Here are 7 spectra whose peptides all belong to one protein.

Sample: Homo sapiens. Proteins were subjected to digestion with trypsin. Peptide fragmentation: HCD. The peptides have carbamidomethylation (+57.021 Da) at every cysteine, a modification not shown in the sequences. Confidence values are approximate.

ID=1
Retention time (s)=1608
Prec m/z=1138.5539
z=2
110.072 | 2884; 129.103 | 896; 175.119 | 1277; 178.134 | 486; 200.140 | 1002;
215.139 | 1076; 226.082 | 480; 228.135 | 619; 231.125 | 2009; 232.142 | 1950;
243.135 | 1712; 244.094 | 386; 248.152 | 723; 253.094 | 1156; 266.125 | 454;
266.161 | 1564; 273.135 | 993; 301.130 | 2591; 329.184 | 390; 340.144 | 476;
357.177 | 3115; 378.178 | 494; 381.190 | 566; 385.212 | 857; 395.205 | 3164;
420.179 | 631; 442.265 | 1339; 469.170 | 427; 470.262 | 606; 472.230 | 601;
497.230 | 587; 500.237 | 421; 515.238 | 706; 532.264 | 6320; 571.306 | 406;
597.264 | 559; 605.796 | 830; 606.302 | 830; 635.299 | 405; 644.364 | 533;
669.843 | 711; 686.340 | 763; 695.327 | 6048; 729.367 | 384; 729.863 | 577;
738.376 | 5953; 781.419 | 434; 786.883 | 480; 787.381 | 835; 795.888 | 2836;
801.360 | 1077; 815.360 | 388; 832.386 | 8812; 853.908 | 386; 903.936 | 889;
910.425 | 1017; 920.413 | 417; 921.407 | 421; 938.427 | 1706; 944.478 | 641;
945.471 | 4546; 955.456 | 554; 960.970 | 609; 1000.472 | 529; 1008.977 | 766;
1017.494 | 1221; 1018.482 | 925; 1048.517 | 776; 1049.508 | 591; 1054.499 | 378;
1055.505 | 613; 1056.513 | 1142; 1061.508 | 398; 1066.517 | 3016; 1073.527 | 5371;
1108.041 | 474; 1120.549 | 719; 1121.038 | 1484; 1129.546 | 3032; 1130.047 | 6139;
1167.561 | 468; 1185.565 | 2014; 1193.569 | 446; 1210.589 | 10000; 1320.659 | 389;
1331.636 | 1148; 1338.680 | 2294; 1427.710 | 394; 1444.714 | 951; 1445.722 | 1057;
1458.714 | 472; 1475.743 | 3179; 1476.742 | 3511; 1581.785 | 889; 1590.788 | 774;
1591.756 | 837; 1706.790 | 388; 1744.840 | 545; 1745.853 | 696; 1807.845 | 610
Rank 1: LENITDDHKHQIHYHYGR
How sure: 99%
Fragment matches: y1 +R (175.12), y2 +G (232.14), y3 +Y (395.21), y4 +H (532.26), y5 +Y (695.33), y6 +H (832.39), y7 +I (945.47), y8 +Q (1073.53), y9 +H (1210.59), y9(2+) (605.80), y10 +K (1338.68), y10(2+) (669.84), y11 +H (1475.74), y11(2+) (738.38), y12(2+) +D (795.89), y14(2+) +TD (903.94), y16(2+) +NI (1017.49), b2 +LE (243.14), b3 +N (357.18), b4 +I (470.26), b5 +T (571.31), b6 +D (686.34), b7 +D (801.36), b8 +H (938.43), b9 +K (1066.52), b11 +HQ (1331.64), b12 +I (1444.71), b13 +H (1581.79), b14 +Y (1744.84), y3-NH3 (378.18), y4-NH3 (515.24), y6-NH3 (815.36), y8-NH3 (1056.51), y9-NH3 (1193.57), y11-NH3 (1458.71), y11-NH3(2+) (729.86), y12-H2O(2+) (786.88), y12-NH3(2+) (787.38), y16-NH3(2+) (1008.98), b8-H2O (920.41), b9-H2O (1048.52), b10-H2O (1185.57), a2 (215.14), a3 (329.18), a4 (442.27), a8 (910.43), parent-H2O(2+) (1129.55), parent-NH3(2+) (1130.05), NI-CO internal (200.14), EN-H2O internal (226.08), NI internal (228.14), EN internal (244.09), DH internal (253.09), HQ internal (266.13), HK internal (266.16), HY-CO internal (273.14), HY internal (301.13), DHK internal (381.19), TDDH internal (469.17), imm(H) (110.07), y9(2+) M+1 (606.30), b12 M+1 (1445.72), y11 M+1 (1476.74), b14 M+1 (1745.85)

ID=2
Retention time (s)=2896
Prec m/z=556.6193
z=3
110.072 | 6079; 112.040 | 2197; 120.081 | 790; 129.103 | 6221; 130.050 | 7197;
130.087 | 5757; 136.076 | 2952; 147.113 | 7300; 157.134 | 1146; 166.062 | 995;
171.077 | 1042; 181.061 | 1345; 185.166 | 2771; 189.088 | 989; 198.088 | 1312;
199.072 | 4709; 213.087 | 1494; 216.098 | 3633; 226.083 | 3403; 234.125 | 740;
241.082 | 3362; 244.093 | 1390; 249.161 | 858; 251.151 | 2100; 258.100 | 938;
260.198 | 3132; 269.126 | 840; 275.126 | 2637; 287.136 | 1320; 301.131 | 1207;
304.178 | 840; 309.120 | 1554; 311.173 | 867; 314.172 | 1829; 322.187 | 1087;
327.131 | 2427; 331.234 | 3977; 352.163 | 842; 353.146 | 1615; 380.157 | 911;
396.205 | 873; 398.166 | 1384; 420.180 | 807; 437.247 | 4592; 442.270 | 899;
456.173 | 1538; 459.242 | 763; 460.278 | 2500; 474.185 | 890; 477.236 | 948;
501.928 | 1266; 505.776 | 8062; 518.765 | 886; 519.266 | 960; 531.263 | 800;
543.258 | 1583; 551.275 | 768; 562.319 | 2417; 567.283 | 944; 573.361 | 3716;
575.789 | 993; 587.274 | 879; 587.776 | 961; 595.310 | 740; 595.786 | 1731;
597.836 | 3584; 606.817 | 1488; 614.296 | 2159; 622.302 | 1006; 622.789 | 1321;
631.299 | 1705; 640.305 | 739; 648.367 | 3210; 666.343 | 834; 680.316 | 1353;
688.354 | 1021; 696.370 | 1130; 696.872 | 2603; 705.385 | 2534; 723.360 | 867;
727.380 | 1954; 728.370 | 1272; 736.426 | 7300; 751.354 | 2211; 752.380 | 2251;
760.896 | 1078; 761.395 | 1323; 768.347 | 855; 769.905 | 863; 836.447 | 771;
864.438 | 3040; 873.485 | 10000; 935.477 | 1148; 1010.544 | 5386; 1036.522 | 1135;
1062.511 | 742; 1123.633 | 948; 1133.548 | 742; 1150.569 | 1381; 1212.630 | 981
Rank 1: (+42.01)-SENTAIHHYLEALK
How sure: 99%
Fragment matches: y1 +K (147.11), y2 +L (260.20), y3 +A (331.23), y4 +E (460.28), y5 +L (573.36), y6 +Y (736.43), y7 +H (873.49), y7(2+) (437.25), y8 +H (1010.54), y8(2+) (505.78), y9 +I (1123.63), y9(2+) (562.32), y10(2+) +A (597.84), y11(2+) +T (648.37), y12(2+) +N (705.39), y13(2+) +E (769.91), b1 +(+42.01)-S (130.05), b4 +ENT (474.19), y1-H2O (129.10), y1-NH3 (130.09), y4-H2O (442.27), y12-NH3(2+) (696.87), y13-H2O(2+) (760.90), y13-NH3(2+) (761.40), b2-H2O (241.08), b4-H2O (456.17), b10-H2O(2+) (595.79), NT-H2O internal (198.09), NT internal (216.10), EN-H2O internal (226.08), EN internal (244.09), IH internal (251.15), NTA-H2O internal (269.13), HH internal (275.13), NTA internal (287.14), HY internal (301.13), LEA internal (314.17), AIH internal (322.19), YLEA internal (477.24), HYLE internal (543.26), IHHY internal (551.28), imm(H) (110.07), imm(Y) (136.08)

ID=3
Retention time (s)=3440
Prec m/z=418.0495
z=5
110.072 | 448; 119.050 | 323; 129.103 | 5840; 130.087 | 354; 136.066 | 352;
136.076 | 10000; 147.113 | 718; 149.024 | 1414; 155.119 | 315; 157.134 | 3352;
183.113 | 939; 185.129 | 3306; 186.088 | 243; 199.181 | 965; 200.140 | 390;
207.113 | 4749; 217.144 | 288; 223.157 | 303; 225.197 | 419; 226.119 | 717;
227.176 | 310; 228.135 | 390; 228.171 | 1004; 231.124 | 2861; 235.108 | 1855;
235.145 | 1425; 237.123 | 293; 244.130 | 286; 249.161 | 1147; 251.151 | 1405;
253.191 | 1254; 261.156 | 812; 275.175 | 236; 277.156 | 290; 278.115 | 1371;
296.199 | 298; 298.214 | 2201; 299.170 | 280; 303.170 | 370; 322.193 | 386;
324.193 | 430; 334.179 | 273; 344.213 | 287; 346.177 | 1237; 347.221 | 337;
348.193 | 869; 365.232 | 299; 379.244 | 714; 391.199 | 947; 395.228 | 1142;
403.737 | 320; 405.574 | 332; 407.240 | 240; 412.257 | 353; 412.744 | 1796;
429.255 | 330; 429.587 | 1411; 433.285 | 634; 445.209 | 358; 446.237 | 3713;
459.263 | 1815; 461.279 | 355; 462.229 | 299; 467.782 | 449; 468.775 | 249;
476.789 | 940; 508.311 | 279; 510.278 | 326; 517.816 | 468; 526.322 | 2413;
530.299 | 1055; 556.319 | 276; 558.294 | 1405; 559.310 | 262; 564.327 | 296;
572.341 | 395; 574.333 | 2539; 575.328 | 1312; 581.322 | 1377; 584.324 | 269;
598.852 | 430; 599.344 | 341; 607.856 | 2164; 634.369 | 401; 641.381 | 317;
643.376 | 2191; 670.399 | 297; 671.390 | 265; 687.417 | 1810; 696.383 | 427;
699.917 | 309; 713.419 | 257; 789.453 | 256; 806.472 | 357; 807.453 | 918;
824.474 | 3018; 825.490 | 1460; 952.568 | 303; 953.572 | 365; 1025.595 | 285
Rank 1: LALYNLLAYVKHLKGQNK
How sure: 99%
Fragment matches: y1 +K (147.11), y2 +N (261.16), y4 +GQ (446.24), y5 +K (574.33), y6 +L (687.42), y6(2+) (344.21), y7 +H (824.47), y7(2+) (412.74), y8 +K (952.57), y8(2+) (476.79), y9(2+) +V (526.32), y10(2+) +Y (607.86), y10(3+) (405.57), y11(2+) +A (643.38), y11(3+) (429.26), y12(2+) +L (699.92), b2 +LA (185.13), b3 +L (298.21), b4 +Y (461.28), y1-H2O (129.10), y1-NH3 (130.09), y2-NH3 (244.13), y7-NH3 (807.45), y9-NH3(2+) (517.82), y10-NH3(2+) (599.34), b5-NH3 (558.29), b6-H2O (670.40), a2 (157.13), a4 (433.29), GQ internal (186.09), LL-CO internal (199.18), NL-CO internal (200.14), AY-CO internal (207.11), HL-CO internal (223.16), LL internal (227.18), NL internal (228.14), VK internal (228.17), AY internal (235.11), LY-CO internal (249.16), HL internal (251.15), LY internal (277.16), YN internal (278.12), AYV internal (334.18), ALY internal (348.19), VKH internal (365.23), KHL internal (379.24), LYN internal (391.20), NLLA internal (412.26), imm(H) (110.07), imm(Y) (136.08), y8 M+1 (953.57)

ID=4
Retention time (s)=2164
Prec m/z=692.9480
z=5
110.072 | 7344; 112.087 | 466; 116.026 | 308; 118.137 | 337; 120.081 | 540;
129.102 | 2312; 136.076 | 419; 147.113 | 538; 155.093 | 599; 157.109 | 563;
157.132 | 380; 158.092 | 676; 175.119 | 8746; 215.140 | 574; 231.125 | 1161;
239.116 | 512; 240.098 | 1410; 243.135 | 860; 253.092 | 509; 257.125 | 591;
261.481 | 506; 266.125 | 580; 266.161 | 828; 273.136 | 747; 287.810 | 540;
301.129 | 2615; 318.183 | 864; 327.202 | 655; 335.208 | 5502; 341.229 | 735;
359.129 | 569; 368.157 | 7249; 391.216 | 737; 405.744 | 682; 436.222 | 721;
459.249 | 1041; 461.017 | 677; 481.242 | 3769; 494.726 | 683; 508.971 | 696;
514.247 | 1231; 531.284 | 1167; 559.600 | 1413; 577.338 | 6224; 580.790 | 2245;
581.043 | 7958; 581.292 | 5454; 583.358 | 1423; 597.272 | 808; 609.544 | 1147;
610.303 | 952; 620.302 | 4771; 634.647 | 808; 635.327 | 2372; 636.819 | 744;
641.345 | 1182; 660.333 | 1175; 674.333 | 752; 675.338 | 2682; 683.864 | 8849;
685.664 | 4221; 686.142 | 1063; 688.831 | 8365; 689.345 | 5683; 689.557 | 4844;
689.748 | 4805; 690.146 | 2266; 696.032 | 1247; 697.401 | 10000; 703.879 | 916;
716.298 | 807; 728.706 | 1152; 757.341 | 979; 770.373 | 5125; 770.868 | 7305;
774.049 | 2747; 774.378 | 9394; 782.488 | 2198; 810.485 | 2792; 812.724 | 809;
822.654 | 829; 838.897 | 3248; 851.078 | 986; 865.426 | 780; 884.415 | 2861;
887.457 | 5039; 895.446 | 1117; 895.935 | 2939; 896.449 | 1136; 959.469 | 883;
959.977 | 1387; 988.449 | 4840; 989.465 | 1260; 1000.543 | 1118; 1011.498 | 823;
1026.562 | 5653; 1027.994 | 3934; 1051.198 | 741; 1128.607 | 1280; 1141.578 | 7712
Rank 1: ALRLENITDDHKHQIHYHYGRFQEFHR
How sure: 99%
Fragment matches: y1 +R (175.12), y3 +FH (459.25), y9(2+) (620.30), y10(2+) +H (688.83), y11(2+) +Y (770.37), y12(2+) +H (838.90), y12(3+) (559.60), y13(2+) +I (895.45), y14(2+) +Q (959.47), y15(2+) +H (1027.99), y15(3+) (685.66), y17(3+) +HK (774.05), y20(3+) +TDD (884.42), b3 +ALR (341.23), b5 +LE (583.36), b6 +N (697.40), b7 +I (810.49), b7(2+) (405.74), b9 +TD (1026.56), b10 +D (1141.58), b12(2+) +HK (703.88), b16(3+) (641.35), y1-H2O (157.11), y1-NH3 (158.09), a2 (157.13), a7 (782.49), parent-H2O(5+) (689.35), parent-NH3(5+) (689.56), IT internal (215.14), LE internal (243.14), DH internal (253.09), HQ internal (266.13), HK internal (266.16), HY-CO internal (273.14), HY internal (301.13), HKHQ internal (531.28), imm(H) (110.07), imm(R-NH3) (112.09), imm(F) (120.08), imm(Y) (136.08), y11(2+) M+1 (770.87), y14(2+) M+1 (959.98)

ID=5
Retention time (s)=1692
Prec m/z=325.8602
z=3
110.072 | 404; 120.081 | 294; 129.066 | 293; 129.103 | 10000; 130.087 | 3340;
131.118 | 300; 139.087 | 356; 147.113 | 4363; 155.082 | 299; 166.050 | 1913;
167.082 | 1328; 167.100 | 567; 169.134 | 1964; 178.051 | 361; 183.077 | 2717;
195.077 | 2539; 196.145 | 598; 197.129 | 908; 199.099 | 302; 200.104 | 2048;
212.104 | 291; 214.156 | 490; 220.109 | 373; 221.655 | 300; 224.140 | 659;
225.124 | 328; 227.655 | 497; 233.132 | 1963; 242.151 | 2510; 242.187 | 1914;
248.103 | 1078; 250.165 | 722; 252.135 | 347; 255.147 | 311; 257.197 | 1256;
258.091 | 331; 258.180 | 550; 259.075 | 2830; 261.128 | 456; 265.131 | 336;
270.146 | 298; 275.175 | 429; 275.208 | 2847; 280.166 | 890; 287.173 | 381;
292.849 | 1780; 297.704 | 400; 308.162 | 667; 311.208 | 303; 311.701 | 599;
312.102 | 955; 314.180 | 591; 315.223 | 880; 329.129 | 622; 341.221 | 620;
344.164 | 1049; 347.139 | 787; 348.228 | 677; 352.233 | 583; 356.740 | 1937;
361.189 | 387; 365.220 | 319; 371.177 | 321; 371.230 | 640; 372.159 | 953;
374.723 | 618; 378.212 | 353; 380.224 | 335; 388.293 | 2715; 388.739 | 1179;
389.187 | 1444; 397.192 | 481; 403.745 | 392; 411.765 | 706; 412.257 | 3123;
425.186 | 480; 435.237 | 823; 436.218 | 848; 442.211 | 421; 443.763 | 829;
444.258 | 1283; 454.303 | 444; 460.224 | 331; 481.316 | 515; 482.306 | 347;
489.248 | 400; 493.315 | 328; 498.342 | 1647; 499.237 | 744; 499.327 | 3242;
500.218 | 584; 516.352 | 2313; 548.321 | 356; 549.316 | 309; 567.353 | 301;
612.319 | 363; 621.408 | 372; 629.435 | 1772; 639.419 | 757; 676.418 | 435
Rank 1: AQM(+15.99)IQIKK
How sure: 99%
Fragment matches: y1 +K (147.11), y2 +K (275.21), y3 +I (388.29), y4 +Q (516.35), y5 +I (629.44), y5(2+) (315.22), y6(2+) +M(+15.99) (388.74), b2 +AQ (200.10), b3 +M(+15.99) (347.14), b4 +I (460.22), y1-H2O (129.10), y1-NH3 (130.09), y2-H2O (257.20), y2-NH3 (258.18), y4-H2O (498.34), y4-NH3 (499.33), y4-NH3(2+) (250.17), y6-CH4SO(2+) (356.74), y6-NH3(2+) (380.22), y7-NH3(2+) (444.26), b2-NH3 (183.08), b3-H2O (329.13), b4-H2O (442.21), QM(+15.99)I internal (389.19)

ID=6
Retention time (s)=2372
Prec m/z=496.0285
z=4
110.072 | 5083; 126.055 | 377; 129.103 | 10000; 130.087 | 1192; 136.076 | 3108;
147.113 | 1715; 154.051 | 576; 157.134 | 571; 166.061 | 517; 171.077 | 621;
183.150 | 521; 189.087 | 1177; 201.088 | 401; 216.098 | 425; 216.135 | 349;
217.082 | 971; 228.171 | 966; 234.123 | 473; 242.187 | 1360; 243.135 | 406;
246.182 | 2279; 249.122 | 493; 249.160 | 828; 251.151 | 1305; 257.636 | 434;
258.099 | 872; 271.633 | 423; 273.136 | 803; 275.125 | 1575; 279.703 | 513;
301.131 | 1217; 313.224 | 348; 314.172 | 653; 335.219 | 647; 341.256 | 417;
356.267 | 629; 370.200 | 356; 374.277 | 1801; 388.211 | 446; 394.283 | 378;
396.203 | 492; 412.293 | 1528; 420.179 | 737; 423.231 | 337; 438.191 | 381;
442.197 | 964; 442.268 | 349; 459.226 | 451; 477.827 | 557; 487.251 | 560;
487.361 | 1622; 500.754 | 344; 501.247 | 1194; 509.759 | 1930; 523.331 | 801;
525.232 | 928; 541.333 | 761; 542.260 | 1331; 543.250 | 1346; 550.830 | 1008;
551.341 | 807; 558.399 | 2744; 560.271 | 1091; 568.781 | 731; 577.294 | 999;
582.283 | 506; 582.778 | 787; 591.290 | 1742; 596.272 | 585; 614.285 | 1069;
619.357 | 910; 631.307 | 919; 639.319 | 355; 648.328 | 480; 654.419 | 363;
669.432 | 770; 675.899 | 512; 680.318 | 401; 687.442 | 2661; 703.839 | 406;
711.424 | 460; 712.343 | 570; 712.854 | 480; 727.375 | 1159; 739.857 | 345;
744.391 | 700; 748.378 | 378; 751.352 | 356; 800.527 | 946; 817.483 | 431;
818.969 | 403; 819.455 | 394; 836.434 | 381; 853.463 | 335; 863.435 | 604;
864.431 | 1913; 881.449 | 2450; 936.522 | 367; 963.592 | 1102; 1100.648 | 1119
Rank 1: KSENTAIHHYLEALKVK
How sure: 99%
Fragment matches: y1 +K (147.11), y2 +V (246.18), y3 +K (374.28), y4 +L (487.36), y5 +A (558.40), y5(2+) (279.70), y6 +E (687.44), y7 +L (800.53), y8 +Y (963.59), y9 +H (1100.65), y9(2+) (550.83), y10(2+) +H (619.36), y11(2+) +I (675.90), y12(2+) +A (711.42), y14(2+) +NT (818.97), b2 +KS (216.14), b4 +EN (459.23), b5 +T (560.27), b6 +A (631.31), b7 +I (744.39), b8 +H (881.45), b9(2+) +H (509.76), b10(2+) +Y (591.29), y1-H2O (129.10), y1-NH3 (130.09), y2-H2O (228.17), y3-H2O (356.27), y6-H2O (669.43), y6-H2O(2+) (335.22), b4-NH3 (442.20), b5-H2O (542.26), b5-H2O(2+) (271.63), b6-NH3 (614.29), b8-H2O (863.44), b8-NH3 (864.43), b9-H2O(2+) (500.75), b9-NH3(2+) (501.25), b10-H2O(2+) (582.28), b10-NH3(2+) (582.78), b11-NH3(2+) (639.32), b12-NH3(2+) (703.84), SE-CO internal (189.09), EA internal (201.09), NT internal (216.10), SE internal (217.08), LK internal (242.19), LE internal (243.14), IH internal (251.15), HY-CO internal (273.14), HH internal (275.13), HY internal (301.13), ALK internal (313.22), LEA internal (314.17), LKV internal (341.26), IHH internal (388.21), ALKV internal (412.29), HHY internal (438.19), EALK internal (442.27), imm(H) (110.07), imm(Y) (136.08)

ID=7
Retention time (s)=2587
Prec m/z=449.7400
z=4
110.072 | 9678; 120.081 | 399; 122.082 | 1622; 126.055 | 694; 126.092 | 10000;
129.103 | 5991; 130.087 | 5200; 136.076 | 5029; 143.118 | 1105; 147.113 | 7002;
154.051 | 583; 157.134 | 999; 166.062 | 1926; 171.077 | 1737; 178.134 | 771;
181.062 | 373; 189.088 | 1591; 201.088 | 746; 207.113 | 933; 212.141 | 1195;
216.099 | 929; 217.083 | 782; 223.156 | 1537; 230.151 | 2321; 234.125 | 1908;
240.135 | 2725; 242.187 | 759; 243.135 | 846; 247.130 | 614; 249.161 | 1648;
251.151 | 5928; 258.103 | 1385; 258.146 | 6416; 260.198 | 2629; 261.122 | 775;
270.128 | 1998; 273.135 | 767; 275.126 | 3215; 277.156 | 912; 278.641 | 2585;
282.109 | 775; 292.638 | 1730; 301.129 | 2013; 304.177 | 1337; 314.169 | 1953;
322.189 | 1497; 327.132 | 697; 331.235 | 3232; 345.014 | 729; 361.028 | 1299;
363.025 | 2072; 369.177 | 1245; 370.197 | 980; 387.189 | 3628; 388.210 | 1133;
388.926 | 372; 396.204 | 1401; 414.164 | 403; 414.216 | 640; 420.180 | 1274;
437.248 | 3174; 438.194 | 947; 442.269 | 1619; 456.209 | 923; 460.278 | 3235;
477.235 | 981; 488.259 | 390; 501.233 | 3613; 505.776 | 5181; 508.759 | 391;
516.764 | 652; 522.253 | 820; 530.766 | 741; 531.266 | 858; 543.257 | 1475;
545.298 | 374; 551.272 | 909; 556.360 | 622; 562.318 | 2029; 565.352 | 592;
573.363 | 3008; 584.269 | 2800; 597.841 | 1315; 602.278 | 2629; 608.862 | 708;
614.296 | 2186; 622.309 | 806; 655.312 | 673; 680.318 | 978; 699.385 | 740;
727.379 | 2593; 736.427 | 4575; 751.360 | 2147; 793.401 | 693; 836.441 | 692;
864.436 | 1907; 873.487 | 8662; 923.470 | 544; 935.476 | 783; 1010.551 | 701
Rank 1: (+42.01)-KSENTAIHHYLEALK
How sure: 99%
Fragment matches: y1 +K (147.11), y2 +L (260.20), y3 +A (331.24), y4 +E (460.28), y5 +L (573.36), y6 +Y (736.43), y7 +H (873.49), y7(2+) (437.25), y8 +H (1010.55), y8(2+) (505.78), y9(2+) +I (562.32), y10(2+) +A (597.84), b2 +(+42.01)-KS (258.15), b3 +E (387.19), b4 +N (501.23), b5 +T (602.28), b8 +AIH (923.47), b9(2+) +H (530.77), y1-H2O (129.10), y1-NH3 (130.09), y2-H2O (242.19), y4-H2O (442.27), b2-H2O (240.14), b3-H2O (369.18), b5-H2O (584.27), b5-H2O(2+) (292.64), b6-H2O (655.31), b9-NH3(2+) (522.25), a1 (143.12), a2 (230.15), SE-CO internal (189.09), EA internal (201.09), NT internal (216.10), SE internal (217.08), IH-CO internal (223.16), LE internal (243.14), HH-CO internal (247.13), YL-CO internal (249.16), IH internal (251.15), HY-CO internal (273.14), HH internal (275.13), YL internal (277.16), HY internal (301.13), AIH internal (322.19), IHH internal (388.21), HYL internal (414.22), YLEA internal (477.24), HYLE internal (543.26), IHHY internal (551.27), imm(H) (110.07), imm(Y) (136.08), b9(2+) M+1 (531.27)

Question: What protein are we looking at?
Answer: Interferon-induced protein with tetratricopeptide repeats 5 (IFIT5, Q13325).

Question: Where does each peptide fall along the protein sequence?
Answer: LALYNLLAYVKHLKGQNK (51-68), AQMIQIKK (295-302), ALRLENITDDHKHQIHYHYGRFQEFHR (364-390), LENITDDHKHQIHYHYGR (367-384), KSENTAIHHYLEALK (391-405), KSENTAIHHYLEALKVK (391-407), SENTAIHHYLEALK (392-405).

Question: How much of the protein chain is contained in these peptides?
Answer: 15%, that is 70 of 482 residues.